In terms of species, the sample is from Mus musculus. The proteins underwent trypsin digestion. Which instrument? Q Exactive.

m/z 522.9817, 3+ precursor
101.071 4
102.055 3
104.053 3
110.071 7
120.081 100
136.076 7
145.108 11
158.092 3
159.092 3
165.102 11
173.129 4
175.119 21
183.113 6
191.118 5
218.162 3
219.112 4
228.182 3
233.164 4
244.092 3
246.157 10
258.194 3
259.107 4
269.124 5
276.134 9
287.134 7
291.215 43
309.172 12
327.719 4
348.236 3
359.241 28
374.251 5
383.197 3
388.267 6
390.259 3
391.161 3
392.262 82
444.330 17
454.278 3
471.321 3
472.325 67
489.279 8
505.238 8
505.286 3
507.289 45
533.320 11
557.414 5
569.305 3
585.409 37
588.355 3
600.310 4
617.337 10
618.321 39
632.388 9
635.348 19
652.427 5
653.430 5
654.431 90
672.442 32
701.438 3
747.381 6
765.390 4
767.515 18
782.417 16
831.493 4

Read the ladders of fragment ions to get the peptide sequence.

The precursor ion (m/z 522.9817, charge 3+) has a neutral mass of 1565.923 Da.

y series read C-terminus first; origin at water plus a proton (19.018):
y1 291.215: +272.197 = K(+144.10)
y2 392.262: +101.047 = T
y3 507.289: +115.027 = D
y4 635.348: +128.059 = Q
y5 782.417: +147.069 = F
The gap from the last y ion to the whole peptide (MH+) is 784.51, which corresponds to an unread stretch

The b series is read from the N-terminus and starts from a proton (1.007):
b1 246.157: +245.150 = T with the terminal +144.10
b2 359.241: +113.084 = L/I
b3 472.325: +113.084 = L/I
b4 585.409: +113.084 = L/I
b5 672.442: +87.033 = S

The complement of y 782.417 lies 113.08 from b 672.442: L/I

It matches (+144.10)-TLLLSIFQDTK(+144.10), which is 1565.927 Da by calculation. Note that the steps do not separate L from I.

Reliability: 99%
Ions assigned: immonium Q 101.071 | immonium F 120.081 | tag ion 145.108 | a1+ 218.162 | internal QD 244.092 | b1+ 246.157 | internal FQ 276.134 | y1+ 291.215 | y4-H2O++ 309.172 | b2+ 359.241 | y2-H2O+ 374.251 | y5-NH3++ 383.197 | internal FQD 391.161 | y2+ 392.262 | a3+ 444.330 | b3+ 472.325 | y3-H2O+ 489.279 | y3+ 507.289 | a4+ 557.414 | b4+ 585.409 | y4-H2O+ 617.337 | y4-NH3+ 618.321 | y4+ 635.348 | b5-H2O+ 654.431 | b5+ 672.442 | y5-NH3+ 765.390 | b6-H2O+ 767.515 | y5+ 782.417